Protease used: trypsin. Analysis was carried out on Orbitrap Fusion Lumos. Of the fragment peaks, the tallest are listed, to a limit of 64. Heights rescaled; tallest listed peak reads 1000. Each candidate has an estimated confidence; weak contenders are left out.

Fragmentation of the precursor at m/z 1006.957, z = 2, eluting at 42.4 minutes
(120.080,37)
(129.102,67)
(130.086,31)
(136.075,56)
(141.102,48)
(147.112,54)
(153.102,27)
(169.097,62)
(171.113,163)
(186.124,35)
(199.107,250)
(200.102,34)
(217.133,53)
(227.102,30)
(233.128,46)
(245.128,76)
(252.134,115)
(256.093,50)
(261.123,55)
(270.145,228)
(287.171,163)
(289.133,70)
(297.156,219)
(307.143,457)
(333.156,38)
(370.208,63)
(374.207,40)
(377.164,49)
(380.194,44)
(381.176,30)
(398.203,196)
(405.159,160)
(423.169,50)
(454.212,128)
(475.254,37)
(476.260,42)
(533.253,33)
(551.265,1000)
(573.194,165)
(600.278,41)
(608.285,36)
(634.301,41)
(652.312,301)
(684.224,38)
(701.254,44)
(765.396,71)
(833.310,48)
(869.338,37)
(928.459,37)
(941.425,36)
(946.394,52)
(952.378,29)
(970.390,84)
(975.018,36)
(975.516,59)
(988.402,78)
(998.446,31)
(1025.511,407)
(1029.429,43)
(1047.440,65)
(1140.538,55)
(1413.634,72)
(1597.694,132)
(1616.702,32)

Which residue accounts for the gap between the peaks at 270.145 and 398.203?
The observed gap, 128.058, agrees with the residue mass of glutamine (Q), 128.059.

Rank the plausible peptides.
TPAQW[Oxidation]GTDDPYLTPFC[Carbamidomethyl]K [strong]

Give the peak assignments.
120.080 Imm-F, 129.102 y1-H2O, 130.086 y1-NH3, 136.075 Imm-Y, 141.102 PA-CO internal, 147.112 y1, 169.097 PA internal, 171.113 a2, 199.107 b2, 200.102 AQ internal, 217.133 PF-CO internal, 233.128 PY-CO internal, 245.128 PF internal, 252.134 b3-H2O, 261.123 PY internal, 270.145 b3, 289.133 y2-H2O, 297.156 PAQ internal, 307.143 y2, 370.208 a4, 374.207 PYL internal, 380.194 b4-H2O, 381.176 b4-NH3, 398.203 b4, 405.159 PFC[Carbamidomethyl] internal, 454.212 y3, 475.254 PYLT internal, 533.253 y4-H2O, 551.265 y4, 600.278 b5, 634.301 y5-H2O, 652.312 y5, 765.396 y6, 928.459 y7, 970.390 b9-H2O, 988.402 b9, 998.446 precursor-NH3++, 1025.511 y8, 1140.538 y9, 1413.634 y12, 1597.694 y13-H2O

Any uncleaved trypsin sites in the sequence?
Zero.

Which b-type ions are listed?
b2, b3, b4, b5 and b9.